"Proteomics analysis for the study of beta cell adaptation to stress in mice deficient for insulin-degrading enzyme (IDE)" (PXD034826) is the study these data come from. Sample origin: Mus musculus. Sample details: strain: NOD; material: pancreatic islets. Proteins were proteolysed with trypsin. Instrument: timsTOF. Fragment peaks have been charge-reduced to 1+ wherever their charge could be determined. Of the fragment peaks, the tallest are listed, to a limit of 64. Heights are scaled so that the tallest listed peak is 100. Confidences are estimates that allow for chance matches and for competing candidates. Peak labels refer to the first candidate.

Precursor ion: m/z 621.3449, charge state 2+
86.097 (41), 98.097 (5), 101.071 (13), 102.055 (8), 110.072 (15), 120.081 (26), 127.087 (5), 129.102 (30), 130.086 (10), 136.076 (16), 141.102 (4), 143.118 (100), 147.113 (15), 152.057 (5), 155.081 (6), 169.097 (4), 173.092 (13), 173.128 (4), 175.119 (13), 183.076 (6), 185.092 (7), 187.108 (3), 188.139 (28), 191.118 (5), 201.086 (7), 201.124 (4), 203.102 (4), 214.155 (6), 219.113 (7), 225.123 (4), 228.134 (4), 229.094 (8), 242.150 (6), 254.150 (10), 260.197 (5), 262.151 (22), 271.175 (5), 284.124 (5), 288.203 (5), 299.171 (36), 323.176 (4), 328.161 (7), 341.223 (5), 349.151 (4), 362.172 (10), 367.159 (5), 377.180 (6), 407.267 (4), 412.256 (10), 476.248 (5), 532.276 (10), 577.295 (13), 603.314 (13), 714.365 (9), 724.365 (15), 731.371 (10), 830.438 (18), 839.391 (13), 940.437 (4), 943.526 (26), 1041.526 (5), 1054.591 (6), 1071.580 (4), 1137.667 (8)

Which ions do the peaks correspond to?
147.113 y1 +K, 532.276 y5, 603.314 y6 +A, 731.371 y7 +Q, 830.438 y8 +V, 943.526 y9 +L, 1071.580 y10 +Q, 299.171 b2 +[Carbamidomethyl]-LQ, 412.256 b3 +L, 129.102 y1-18, 130.086 y1-17, 143.118 a1, 271.175 a2, 173.092 internal AE-28, 183.076 internal AE-18, 201.086 internal AE, 214.155 internal QL-28, 228.134 internal VQ, 242.150 internal QL, 328.161 internal AGQA, 86.097 imm L/I, 101.071 imm Q, 102.055 imm E

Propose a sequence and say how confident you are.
{"[Carbamidomethyl]-LQLVQAGQAEK": 0.85, "another sequence or form": 0.15}

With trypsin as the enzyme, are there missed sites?
Count: 0.